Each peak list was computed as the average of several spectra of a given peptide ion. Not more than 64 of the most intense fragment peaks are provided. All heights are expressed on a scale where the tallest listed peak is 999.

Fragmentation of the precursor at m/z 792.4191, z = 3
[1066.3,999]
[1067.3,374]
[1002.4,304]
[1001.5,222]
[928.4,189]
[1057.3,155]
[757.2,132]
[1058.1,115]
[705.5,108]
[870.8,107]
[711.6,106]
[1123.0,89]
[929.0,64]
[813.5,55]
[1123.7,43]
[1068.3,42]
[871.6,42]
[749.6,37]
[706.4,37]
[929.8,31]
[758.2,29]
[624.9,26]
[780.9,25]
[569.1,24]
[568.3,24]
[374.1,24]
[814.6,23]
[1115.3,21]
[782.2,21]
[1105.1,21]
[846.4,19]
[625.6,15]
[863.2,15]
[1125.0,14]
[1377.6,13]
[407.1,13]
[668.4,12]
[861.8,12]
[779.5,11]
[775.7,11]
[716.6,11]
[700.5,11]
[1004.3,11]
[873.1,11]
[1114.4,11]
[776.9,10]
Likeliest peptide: MIEFDNLTYLHGKPQGTGLLK - 99%
Modified residues: none
Chemical formula: C108H171N27O31S
Calculated mass: 2374.2355 Da
Share of listed intensity explained: 63%
Peak identities:
* 374.1 = b3
* 568.3 = y11++
* 624.9 = y12++
* 757.2 = y14++
* 782.2 = b13++
* 870.8 = y16++
* 928.4 = y17++
* 1001.5 = y18++
* 1002.4 = b18++
* 1057.3 = y19-H2O++
* 1066.3 = y19++
* 1115.3 = b20++
* 1123.0 = y20++
* 1377.6 = b11

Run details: Organism: Escherichia coli. Spectra were acquired by CID fragmentation. Low-resolution MS/MS; allow 0.5 m/z on fragment masses.